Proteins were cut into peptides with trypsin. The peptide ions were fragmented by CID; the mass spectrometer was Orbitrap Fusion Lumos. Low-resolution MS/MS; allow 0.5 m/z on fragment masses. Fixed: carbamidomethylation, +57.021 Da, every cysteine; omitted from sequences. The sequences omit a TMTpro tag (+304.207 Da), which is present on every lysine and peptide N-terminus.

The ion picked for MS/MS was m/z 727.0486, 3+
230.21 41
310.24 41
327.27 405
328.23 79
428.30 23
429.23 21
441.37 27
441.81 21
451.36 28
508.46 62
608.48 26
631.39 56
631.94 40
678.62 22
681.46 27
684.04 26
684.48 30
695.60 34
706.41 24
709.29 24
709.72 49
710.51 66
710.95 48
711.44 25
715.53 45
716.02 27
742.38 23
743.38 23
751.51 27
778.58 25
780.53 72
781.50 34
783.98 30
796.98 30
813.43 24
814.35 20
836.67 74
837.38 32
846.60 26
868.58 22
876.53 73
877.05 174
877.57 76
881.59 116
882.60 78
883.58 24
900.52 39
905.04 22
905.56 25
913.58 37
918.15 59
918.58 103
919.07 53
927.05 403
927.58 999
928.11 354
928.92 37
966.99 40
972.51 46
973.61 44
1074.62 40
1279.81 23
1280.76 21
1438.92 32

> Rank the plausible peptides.
FTQVTPTSLSAQWTPPN
Confidence: very high, 99%

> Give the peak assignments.
230.21 y2; 310.24 y3-NH3; 327.27 y3; 428.30 y4; 681.46 b3; 684.04 b10 2+; 742.38 y6; 780.53 b4; 781.50 b4 isotope; 813.43 y7; 876.53 b13 2+; 881.59 b5; 882.60 b5 isotope; 900.52 y8; 927.05 b14 2+; 1279.81 b9; 1280.76 b9 isotope

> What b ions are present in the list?
b3, b4, b5, b9, b10, b13 and b14.

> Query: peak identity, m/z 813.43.
That peak, m/z 813.43, is y7: the last 7 residues (AQWTPPN), charge 1+.